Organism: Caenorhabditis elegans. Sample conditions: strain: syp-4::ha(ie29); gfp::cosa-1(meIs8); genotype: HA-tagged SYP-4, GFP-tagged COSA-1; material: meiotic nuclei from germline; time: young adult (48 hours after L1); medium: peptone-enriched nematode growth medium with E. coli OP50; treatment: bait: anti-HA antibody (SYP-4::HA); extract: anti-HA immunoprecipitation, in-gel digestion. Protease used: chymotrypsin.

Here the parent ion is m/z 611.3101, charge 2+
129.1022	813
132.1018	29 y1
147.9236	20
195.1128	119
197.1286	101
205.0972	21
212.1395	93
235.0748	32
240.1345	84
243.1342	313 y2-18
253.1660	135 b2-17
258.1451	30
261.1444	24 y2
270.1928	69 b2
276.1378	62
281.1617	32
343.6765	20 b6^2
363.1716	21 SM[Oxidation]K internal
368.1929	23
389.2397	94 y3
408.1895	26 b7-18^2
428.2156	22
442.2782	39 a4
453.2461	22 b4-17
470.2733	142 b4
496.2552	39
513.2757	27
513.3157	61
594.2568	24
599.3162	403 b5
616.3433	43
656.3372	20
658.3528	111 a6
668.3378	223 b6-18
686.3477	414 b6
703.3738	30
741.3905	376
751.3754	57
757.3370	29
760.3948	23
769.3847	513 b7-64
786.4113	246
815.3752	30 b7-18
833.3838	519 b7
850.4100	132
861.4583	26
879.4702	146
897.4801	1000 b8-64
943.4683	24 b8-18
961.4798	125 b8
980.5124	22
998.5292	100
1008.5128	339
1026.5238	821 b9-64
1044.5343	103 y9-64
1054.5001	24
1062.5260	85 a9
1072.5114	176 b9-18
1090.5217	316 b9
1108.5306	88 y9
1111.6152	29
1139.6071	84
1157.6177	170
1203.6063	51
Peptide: IRAEESM[Oxidation]KEL
Match probability: 0.99
Formula: C50H88N14O19S
Error: -1.2 ppm
Intensity explained: 62%
Bond coverage: 8 of 9
Measured neutral mass: 1220.606 Da